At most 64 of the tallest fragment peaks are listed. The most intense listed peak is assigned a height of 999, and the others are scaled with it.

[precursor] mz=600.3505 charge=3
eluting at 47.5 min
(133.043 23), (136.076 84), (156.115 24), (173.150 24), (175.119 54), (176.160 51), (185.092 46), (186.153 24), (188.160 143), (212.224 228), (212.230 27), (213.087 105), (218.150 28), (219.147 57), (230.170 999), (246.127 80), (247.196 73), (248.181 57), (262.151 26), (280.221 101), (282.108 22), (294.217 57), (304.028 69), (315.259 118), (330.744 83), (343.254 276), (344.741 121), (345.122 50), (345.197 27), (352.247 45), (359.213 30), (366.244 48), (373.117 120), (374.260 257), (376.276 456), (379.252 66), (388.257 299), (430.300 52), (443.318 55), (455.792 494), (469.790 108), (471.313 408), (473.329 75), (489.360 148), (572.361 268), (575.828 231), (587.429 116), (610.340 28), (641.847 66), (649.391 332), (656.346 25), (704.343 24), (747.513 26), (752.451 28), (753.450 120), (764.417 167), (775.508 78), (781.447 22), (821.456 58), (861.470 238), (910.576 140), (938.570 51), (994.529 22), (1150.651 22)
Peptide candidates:
#1 [+229.1629]-K[+229.1629]TSYPDC[+57.0215]IK[+229.1629], 0.99
Modified residues: a TMT 6/10/11-plex tag on the N-terminus, a TMT 6/10/11-plex tag on K1, carbamidomethylation on C7 and a TMT 6/10/11-plex tag on K9
Calculated mass: 1798.0267 Da
Error: +1.6 ppm
Explained intensity: 50%
Backbone bonds with an ion: 8 of 8
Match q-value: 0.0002
Assigned peaks: C(cam) immonium (133.043) | Y immonium (136.076) | tag ion (230.170) | b1++ (294.217) | b2++ (344.741) | int(PDC[+57.0215]) (373.117) | y1 (376.276) | b3-H2O++ (379.252) | b3++ (388.257) | b4++ (469.790) | y2 (489.360) | b6++ (575.828) | b1 (587.429) | y3 (649.391) | a3 (747.513) | y4 (764.417) | b3 (775.508) | y5 (861.470) | a4 (910.576) | b4 (938.570) | b6 (1150.651)

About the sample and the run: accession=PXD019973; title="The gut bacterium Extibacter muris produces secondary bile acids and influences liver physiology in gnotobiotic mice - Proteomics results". The material is from Mus musculus. Sample details: material: liver. The sample was digested using trypsin. The instrument used was Q Exactive HF.